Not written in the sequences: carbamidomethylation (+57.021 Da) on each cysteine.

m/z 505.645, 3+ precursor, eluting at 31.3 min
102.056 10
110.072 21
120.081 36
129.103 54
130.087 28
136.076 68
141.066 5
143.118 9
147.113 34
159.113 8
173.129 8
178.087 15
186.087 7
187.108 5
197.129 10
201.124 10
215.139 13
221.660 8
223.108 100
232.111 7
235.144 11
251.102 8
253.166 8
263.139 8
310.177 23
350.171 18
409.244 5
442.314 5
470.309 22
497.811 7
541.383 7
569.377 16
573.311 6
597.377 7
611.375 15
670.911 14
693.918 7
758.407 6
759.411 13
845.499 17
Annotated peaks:
- Imm-F, 120.081
- y1-H2O, 129.103
- y1-NH3, 130.087
- y1, 147.113
- b2-NH3, 253.166
- a4, 442.314
- b4, 470.309
- b9 2+, 497.811
- a5, 541.383
- b5, 569.377
- b11 2+, 611.375
- y7, 845.499
Best match: LRTVVTPARVQFK, firm
PTMs: none
Chemical formula: C69H119N21O17
Share of listed intensity explained: 37%
Cleavages seen: 6 of 12
From protein: Acyl-protein thioesterase 2 (Lypla2, Q9WTL7)
Location: 191-203
Organism: Mus musculus
Neutral mass: 1513.913 Da

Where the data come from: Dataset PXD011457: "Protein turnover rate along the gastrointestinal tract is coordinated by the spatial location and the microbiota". The analysed material came from Mus musculus. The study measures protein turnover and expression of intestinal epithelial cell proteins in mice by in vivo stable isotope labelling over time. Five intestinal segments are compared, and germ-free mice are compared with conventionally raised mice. The sample: fraction: SAX fraction pH 3. The enzyme used for digestion was trypsin. Fragmentation mode: HCD.